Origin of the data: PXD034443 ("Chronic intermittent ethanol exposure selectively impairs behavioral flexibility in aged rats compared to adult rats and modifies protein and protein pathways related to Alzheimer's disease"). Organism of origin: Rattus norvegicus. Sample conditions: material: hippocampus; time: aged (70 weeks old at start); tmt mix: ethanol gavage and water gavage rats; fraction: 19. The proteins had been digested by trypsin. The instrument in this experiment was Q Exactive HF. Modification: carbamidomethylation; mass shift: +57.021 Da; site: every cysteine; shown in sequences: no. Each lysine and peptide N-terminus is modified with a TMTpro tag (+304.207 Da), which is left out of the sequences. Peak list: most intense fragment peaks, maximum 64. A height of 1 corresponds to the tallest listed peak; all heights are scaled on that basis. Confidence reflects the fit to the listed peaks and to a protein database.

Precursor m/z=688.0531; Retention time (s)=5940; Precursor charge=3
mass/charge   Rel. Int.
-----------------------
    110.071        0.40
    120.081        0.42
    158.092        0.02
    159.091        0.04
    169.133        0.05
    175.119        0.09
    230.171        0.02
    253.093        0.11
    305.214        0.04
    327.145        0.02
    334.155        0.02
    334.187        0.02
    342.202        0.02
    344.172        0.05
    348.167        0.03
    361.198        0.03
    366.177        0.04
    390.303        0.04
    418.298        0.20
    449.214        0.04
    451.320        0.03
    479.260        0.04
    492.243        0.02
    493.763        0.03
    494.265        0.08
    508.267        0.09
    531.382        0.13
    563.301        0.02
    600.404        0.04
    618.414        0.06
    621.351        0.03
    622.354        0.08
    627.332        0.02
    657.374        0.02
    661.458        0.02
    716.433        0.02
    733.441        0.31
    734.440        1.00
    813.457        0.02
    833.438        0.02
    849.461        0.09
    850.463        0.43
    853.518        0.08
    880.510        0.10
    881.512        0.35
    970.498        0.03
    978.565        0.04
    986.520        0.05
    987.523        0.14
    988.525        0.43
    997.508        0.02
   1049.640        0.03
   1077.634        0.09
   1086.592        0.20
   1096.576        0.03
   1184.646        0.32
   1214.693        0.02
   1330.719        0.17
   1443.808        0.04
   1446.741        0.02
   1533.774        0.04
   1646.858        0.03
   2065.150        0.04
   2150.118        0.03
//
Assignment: LLSDFPVHDLIFWR 99%
Chemical formula: C94[13C]7H149N21[15N]2O23 | Intensity explained: 54% | Neutral mass: 2061.137 Da
Annotation: 110.071 -> immonium H, 120.081 -> immonium F, 158.092 -> y1-17, 159.091 -> immonium W, 175.119 -> y1, 253.093 -> HD internal, 305.214 -> cleaved tag, 334.155 -> FW internal, 334.187 -> PVH internal, 342.202 -> DLI internal, 344.172 -> y2-17, 361.198 -> y2, 366.177 -> HDL internal, 390.303 -> a1, 418.298 -> b1, 449.214 -> PVHD internal, 479.260 -> HDLI internal, 493.763 -> y7^2, 508.267 -> y3, 531.382 -> b2, 600.404 -> b3-18, 618.414 -> b3, 621.351 -> y4, 733.441 -> b4, 734.440 -> y5, 849.461 -> y6, 880.510 -> b5, 986.520 -> y7